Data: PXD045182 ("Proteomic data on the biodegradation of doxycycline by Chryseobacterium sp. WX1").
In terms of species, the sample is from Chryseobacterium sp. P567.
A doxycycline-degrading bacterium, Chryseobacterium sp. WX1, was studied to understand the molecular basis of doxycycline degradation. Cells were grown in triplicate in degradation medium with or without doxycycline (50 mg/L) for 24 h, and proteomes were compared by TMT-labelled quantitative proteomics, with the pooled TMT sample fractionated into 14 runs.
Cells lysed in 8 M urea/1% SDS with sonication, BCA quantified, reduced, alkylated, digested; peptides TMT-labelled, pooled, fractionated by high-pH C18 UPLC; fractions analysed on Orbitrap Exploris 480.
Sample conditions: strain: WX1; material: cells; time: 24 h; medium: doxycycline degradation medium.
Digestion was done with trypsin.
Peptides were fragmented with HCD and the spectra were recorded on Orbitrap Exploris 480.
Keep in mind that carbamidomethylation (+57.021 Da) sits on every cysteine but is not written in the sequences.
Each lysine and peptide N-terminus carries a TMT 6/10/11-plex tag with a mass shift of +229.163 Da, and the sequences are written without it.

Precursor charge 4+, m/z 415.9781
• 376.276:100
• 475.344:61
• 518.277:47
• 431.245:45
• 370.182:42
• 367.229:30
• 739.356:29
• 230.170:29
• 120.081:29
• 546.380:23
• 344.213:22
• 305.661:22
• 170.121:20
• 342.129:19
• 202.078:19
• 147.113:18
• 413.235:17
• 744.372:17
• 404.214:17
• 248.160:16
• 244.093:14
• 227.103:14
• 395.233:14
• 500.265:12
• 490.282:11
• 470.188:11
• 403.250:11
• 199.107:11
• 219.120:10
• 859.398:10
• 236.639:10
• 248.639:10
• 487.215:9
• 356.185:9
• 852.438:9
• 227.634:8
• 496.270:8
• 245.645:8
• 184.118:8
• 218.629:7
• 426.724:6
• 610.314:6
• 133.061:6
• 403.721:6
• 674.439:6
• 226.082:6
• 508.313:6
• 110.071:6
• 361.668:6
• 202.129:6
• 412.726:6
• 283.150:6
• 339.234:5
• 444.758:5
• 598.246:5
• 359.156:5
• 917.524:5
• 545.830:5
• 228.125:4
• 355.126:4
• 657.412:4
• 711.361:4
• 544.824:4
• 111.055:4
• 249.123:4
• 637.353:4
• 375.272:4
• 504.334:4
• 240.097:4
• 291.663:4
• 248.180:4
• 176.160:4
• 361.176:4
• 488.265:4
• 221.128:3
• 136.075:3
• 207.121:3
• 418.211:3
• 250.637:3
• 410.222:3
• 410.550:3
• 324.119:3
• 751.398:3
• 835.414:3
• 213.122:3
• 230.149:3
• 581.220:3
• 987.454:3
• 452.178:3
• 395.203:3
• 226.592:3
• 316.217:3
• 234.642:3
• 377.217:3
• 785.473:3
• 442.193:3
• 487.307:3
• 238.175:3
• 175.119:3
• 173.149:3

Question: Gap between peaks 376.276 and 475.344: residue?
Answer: A difference of 99.068 is observed; it matches valine (V), residue mass 99.068.

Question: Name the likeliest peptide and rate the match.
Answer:
1. NSSPEDQQAVK, probability 0.99

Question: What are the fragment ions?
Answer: 230.170 [tag ion] | 238.175 [y2(2+)] | 316.217 [a1] | 324.119 [int PED-H2O] | 342.129 [int PED] | 344.213 [b1] | 376.276 [y1] | 403.250 [a2] | 413.235 [b2-H2O] | 431.245 [b2] | 470.188 [int PEDQ] | 475.344 [y2] | 490.282 [a3] | 500.265 [b3-H2O] | 518.277 [b3] | 546.380 [y3] | 598.246 [int PEDQQ] | 657.412 [y4-NH3] | 674.439 [y4] | 744.372 [b5] | 785.473 [y5-NH3] | 859.398 [b6] | 917.524 [y6] | 987.454 [b7]

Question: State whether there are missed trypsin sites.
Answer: Missed cleavages: none.

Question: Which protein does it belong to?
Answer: YtxH domain-containing protein (EG352_04570, A0A1Z3W0W3, Chryseobacterium indologenes), residues 24 to 34 (shared; other genes: 1).